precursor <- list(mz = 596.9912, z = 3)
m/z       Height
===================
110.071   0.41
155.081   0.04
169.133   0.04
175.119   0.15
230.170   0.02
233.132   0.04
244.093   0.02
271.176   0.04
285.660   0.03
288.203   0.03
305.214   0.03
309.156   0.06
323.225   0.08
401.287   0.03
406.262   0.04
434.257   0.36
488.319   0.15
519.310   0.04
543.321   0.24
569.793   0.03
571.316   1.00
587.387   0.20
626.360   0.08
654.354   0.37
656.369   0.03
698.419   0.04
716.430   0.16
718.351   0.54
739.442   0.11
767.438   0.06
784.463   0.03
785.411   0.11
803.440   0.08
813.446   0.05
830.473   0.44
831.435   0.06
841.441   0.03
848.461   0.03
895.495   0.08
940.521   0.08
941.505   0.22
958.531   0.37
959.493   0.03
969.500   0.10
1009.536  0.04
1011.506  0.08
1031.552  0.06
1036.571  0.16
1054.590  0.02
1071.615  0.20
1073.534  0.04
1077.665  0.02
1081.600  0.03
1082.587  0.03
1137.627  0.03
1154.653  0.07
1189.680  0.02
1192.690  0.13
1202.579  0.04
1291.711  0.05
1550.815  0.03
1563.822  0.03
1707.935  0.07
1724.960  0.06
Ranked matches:
1. [TMTpro]-EHM[Oxidation]IQNEVSILR (confidence 99%)
PTMs: a TMTpro tag on the N-terminus and oxidation on M3 | Molecular formula: C70[13C]7H130N20[15N]2O24S | Monoisotopic mass: 1787.9525 Da | Backbone bonds with an ion: 11 of 11 | Protein: Serine/threonine-protein kinase DCLK1 (Dclk1, O08875) | Measured neutral mass: 1787.952 Da
Peak identities:
b_2 571.316
b_3 718.351
y_7 830.473
H immonium 110.071
b_3-CH4SO 654.354
y_8 958.531
b_1 434.257
a_2 543.321
y_8-NH3 941.505
y_5 587.387
y_9 1071.615
y_6 716.430
y_4 488.319
y_1 175.119
y_8-H2O 940.521
a_4 803.440
b_5-CH4SO 895.495
y_10-CH4SO 1154.653
b_4-CH4SO 767.438
b_4 831.435
y_7-NH3 813.446
y_11-CH4SO 1291.711
y_2-NH3 271.176
b_7 1202.579
y_6-H2O 698.419
a_1 406.262
b_6-CH4SO 1009.536
b_6 1073.534
b_5 959.493
y_2 288.203
intact tag 305.214
y_3 401.287
internal NE 244.093
y_9-NH3 1054.590

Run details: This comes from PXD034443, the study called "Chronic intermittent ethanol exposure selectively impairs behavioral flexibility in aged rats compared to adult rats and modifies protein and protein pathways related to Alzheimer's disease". Organism(s): Rattus norvegicus. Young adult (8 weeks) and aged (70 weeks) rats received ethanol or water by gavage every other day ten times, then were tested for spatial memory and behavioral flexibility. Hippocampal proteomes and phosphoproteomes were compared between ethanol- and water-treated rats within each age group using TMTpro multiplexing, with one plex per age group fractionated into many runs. Recorded for this sample: material: hippocampus; time: young adult (8 weeks old at start); tmt mix: ethanol gavage and water gavage rats; fraction: 17. Protein cleavage by trypsin. The mass spectrometer was Q Exactive HF.